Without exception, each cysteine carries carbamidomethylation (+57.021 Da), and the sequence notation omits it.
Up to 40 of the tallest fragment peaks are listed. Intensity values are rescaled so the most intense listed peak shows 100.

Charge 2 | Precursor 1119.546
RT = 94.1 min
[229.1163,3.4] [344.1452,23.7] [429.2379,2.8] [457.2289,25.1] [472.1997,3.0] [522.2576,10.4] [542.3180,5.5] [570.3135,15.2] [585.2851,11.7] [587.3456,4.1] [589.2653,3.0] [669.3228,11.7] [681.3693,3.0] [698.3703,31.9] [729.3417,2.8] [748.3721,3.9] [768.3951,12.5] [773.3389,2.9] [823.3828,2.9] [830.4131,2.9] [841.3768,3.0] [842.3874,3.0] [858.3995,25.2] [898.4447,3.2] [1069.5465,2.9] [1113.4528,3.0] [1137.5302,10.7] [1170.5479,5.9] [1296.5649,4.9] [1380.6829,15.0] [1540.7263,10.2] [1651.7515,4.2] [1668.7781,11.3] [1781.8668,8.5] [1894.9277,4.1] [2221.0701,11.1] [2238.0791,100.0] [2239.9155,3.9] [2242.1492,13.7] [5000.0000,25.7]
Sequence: IDDLLQCPICLEVFYDPK, confident
Theoretical neutral mass: 2237.0748 Da
Explained intensity: 73%
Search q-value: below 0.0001
Order taken from the database: I1-D2, P8-I9, C10-E12, Y15-K18
What each peak is: 229.1163 b2 | 344.1452 b3 | 457.2289 b4 | 522.2576 y4 | 542.3180 a5 | 570.3135 b5 | 669.3228 y5 | 698.3703 b6 | 768.3951 y6 | 841.3768 b7-NH3 | 842.3874 b7-NH3 isotope | 858.3995 b7 | 1170.5479 y9 | 1380.6829 y11 | 1540.7263 y12 | 1651.7515 y13-NH3 | 1668.7781 y13 | 1781.8668 y14 | 1894.9277 y15 | 2238.0791 p

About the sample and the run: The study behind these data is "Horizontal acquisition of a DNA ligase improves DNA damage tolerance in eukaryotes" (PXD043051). Species: Adineta vaga. Experimental condition: material: whole animal soluble protein extract. Enzymatic digestion was performed using trypsin. Spectra from timsTOF Pro.